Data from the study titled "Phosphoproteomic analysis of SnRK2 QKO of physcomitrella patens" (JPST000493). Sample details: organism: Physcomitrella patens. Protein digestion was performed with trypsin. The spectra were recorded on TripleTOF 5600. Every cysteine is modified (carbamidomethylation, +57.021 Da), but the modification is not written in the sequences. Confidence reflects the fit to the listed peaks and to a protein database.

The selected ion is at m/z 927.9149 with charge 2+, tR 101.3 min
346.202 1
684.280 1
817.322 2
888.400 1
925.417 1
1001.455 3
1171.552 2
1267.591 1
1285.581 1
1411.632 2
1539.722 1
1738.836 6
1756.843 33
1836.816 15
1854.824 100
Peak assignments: 346.202 y3 | 684.280 y6 | 817.322 b7 | 1001.455 b9 | 1171.552 b11 | 1267.591 b12-18 | 1285.581 b12 | 1411.632 b14-98 | 1539.722 b15-98
Likeliest peptide: ESAEDREALGLNGS(+79.97)QAK
Confidence in the match: probable
Elemental formula: C71H120N23O33P
Monoisotopic mass: 1853.8157 Da
Explained intensity: 8%
Backbone bonds with an ion: 5 of 16
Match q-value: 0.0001
Residues whose order the peaks leave open: E1-E7, A8-L9, G10-L11, G13-S14, Q15-K17